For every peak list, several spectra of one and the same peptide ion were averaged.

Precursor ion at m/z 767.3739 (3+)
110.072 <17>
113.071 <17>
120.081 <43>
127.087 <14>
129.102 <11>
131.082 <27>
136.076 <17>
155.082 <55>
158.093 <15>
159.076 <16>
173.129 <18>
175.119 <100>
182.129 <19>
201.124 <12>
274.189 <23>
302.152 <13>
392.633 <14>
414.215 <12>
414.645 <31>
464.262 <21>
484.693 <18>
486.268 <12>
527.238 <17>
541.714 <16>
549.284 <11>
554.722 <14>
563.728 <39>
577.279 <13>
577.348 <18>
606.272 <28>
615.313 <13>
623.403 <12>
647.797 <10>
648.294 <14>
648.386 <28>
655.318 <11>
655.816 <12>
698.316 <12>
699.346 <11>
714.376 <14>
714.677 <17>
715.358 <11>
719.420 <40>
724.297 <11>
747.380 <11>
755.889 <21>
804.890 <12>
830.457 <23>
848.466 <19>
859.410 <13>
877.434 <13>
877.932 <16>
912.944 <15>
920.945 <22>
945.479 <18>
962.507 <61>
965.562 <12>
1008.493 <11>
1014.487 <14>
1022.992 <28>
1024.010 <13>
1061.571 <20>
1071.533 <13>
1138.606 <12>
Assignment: GTPGFSGADLANLVNEAALFAAR and a potassium ion in place of a proton (+37.956 Da), position not fixed by the fragments (confident)
Species: Escherichia coli
What each peak is:
ion	m/z
imm. F	120.081
PG-CO internal	127.087
a2	131.082
PG internal	155.082
y1-NH3	158.093
b2	159.076
y1	175.119
PGF internal	302.152
y4	464.262
y5	577.348
y6	648.386
y21 3+	714.677
y7	719.420
y15-NH3 2+	804.890
y8-H2O	830.457
y8	848.466
y17 2+	877.434
y17 2+ isotope	877.932
y18 2+	920.945
y9-NH3	945.479
y9	962.507
y20-NH3 2+	1014.487
y20 2+	1022.992
y10	1061.571
y21 2+	1071.533

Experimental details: Species sampled: Escherichia coli. Fragmentation was done with HCD.